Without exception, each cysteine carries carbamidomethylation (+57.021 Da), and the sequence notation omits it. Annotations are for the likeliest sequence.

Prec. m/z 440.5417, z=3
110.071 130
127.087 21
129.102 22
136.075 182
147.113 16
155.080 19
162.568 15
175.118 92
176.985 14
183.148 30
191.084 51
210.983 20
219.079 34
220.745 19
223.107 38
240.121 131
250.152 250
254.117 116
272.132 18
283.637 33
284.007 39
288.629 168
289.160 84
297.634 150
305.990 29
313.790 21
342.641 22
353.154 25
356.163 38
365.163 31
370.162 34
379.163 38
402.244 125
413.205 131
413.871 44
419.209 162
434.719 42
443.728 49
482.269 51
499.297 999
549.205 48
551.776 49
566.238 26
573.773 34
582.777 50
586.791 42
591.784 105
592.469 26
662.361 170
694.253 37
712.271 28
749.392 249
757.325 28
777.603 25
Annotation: y4 (499.297), y4++ (250.152), y6 (749.392), immonium Y (136.075), y5 (662.361), prec-CH4SO+++ (419.209), immonium H (110.071), y3 (402.244), y1 (175.118), y2 (289.160), a2 (191.084), y4-NH3 (482.269), y7++ (443.728), y7-H2O++ (434.719), y10++ (586.791), b2 (219.079), b7-CH4SO (757.325), int. SQH (353.154), b2-CH4SO (155.080), y2-NH3 (272.132)
Candidate: M(ox)ASQHSYPLNR
Confidence: very strong
Elemental formula: C55H86N18O18S; Mass error: -4.2 ppm; Protein: Protein chibby homolog 2 (CBY2, Q8NA61); Location: 84-94; Observed mass: 1318.603 Da; Order taken from the database: S3-Q4

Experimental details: This sample is of Homo sapiens origin. Digestion: trypsin. The method of fragmentation was HCD.